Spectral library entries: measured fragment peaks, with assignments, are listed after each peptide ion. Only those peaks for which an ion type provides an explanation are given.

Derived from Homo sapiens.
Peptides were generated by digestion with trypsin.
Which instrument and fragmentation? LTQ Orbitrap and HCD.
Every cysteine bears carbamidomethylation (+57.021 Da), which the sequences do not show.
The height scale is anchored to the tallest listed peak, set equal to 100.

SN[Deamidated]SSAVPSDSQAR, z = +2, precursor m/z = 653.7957
<pre>
* 203.067 [4] b2
* 228.099 [6] int(SSA-18)
* 246.110 [2] int(SSA)
* 258.147 [2] int(SAV)
* 272.089 [2] b3-18
* 290.098 [2] b3
* 345.177 [2] int(SSAV)
* 359.120 [3] b4-18
* 380.684 [5] y7(2+)
* 430.160 [14] b5-18
* 448.170 [9] b5
* 461.250 [6] y4
* 529.226 [4] b6-18
* 547.237 [3] b6
* 644.297 [2] b7
* 743.336 [3] y7-17
* 760.362 [100] y7
* 859.431 [11] y8
* 930.469 [6] y9
* 1017.506 [3] y10
</pre>
Reliability: almost certain